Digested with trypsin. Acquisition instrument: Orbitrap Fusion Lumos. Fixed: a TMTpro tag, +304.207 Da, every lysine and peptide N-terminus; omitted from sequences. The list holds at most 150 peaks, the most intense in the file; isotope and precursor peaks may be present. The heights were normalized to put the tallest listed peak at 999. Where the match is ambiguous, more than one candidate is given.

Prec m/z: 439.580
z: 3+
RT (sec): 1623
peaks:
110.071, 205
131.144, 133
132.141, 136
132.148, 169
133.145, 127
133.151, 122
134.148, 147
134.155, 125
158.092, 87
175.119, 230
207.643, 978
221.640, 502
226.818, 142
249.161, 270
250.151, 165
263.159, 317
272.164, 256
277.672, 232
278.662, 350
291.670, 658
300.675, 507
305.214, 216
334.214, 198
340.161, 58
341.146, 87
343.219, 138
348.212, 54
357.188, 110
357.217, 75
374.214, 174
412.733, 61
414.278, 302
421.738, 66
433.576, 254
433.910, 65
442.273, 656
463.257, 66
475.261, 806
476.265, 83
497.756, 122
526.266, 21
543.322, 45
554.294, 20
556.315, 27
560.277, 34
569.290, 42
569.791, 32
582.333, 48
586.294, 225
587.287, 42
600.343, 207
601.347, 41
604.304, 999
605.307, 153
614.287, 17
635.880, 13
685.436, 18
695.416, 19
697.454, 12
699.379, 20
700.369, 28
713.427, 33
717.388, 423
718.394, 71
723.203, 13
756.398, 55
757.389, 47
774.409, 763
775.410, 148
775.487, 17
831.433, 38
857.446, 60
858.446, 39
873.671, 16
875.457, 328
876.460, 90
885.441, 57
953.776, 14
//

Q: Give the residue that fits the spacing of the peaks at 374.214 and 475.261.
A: Measured gap 101.047 versus residue mass 101.048: a match to threonine (T).

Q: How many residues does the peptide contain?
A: It contains 9 residues.

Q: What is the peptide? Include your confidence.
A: HTGLETQAR (confidence 99%)

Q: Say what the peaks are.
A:
110.07,Imm-H
131.14,reporter ion
132.14,reporter ion
132.15,reporter ion
133.15,reporter ion
133.15,reporter ion
134.15,reporter ion
134.16,reporter ion
158.09,y1-NH3
175.12,y1
221.64,b1++
263.16,b2-H2O++
272.16,b2++
291.67,b3-H2O++
300.68,b3++
305.21,tag ion
348.21,b4-H2O++
357.19,y3-NH3
357.22,b4++
374.21,y3
412.73,b5-H2O++
414.28,a1
421.74,b5++
433.58,p-H2O+++
433.91,p-H2O+++ isotope
442.27,b1
463.26,b6-H2O++
475.26,y4
476.27,y4 isotope
543.32,b2
582.33,b3-H2O
586.29,y5-H2O
600.34,b3
601.35,b3 isotope
604.30,y5
605.31,y5 isotope
685.44,a4
695.42,b4-H2O
699.38,y6-H2O
713.43,b4
717.39,y6
718.39,y6 isotope
756.40,y7-H2O
757.39,y7-NH3
774.41,y7
775.41,y7 isotope
857.45,y8-H2O
858.45,y8-H2O isotope
875.46,y8
876.46,y8 isotope

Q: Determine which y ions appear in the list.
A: y1, y3, y4, y5, y6, y7 and y8.

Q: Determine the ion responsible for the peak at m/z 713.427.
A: The peak at m/z 713.427 is assigned to b4, which represents the first 4 residues (HTGL), charge 1+.